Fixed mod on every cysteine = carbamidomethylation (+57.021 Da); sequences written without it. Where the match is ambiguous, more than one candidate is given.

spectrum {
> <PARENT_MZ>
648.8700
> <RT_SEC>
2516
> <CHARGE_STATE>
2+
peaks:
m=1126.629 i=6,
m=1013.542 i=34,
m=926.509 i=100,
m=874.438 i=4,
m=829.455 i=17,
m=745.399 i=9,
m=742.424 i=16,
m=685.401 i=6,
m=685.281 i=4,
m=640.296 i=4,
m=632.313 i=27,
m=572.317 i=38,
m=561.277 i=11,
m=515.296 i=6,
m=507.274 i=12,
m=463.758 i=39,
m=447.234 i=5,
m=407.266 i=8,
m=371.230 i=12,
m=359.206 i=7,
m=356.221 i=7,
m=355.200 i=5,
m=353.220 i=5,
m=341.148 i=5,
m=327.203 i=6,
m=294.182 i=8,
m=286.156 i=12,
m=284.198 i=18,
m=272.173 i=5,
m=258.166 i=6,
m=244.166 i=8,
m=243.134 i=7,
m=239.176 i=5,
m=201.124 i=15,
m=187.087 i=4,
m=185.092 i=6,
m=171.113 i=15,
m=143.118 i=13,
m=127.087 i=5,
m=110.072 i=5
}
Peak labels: 272.173 y2 +PR; 359.206 y3 +S; 515.296 y5 +GV; 572.317 y6 +G; 685.401 y7 +I; 742.424 y8 +G; 829.455 y9 +S; 926.509 y10 +P; 463.758 y10^2; 1013.542 y11 +S; 507.274 y11^2; 1126.629 y12 +L; 171.113 b2 +GL; 284.198 b3 +L; 371.230 b4 +S; 353.220 b4-H2O; 143.118 a2; 185.092 internal SP; 201.124 internal LS; 327.203 internal IGGV; 355.200 internal PSGI
Interpretation: GLLSPSGIGGVSPR (prob. 99%)
Mods: none
Formula: C56H97N17O18
Calculated mass: 1295.7197 Da
Precursor mass error: +4.4 ppm
Species: Homo sapiens
Order not fixed by the main ion series: G1-L2, G10-V11, P13-R14

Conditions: The sample analysed here came from Homo sapiens. Precursors were fragmented using HCD.